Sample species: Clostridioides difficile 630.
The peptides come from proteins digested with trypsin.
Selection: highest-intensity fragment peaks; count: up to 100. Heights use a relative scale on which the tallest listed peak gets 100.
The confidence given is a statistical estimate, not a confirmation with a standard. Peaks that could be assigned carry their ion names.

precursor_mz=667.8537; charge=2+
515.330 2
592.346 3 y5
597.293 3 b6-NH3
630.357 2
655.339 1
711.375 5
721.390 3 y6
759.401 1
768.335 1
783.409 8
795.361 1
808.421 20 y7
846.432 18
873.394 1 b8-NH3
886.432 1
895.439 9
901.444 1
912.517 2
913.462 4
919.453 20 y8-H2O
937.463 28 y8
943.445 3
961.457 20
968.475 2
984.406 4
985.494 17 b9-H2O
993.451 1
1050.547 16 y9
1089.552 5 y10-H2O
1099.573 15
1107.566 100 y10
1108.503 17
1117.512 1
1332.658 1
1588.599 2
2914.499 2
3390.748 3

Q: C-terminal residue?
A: Lysine, i.e. K.

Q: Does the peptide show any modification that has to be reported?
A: Modifications to report: none.

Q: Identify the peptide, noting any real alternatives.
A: NLGLESEFLQGK (high)

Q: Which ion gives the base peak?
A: m/z 1107.566 is labelled y10, which refers to the last 10 residues (GLESEFLQGK), charge 1+.

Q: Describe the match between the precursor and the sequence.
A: theoretical_mz=667.8512; error=+3.8 ppm.

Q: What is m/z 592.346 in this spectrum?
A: m/z 592.346 is due to y5, that is, the last 5 residues (FLQGK), charge 1+.

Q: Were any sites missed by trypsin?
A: None present.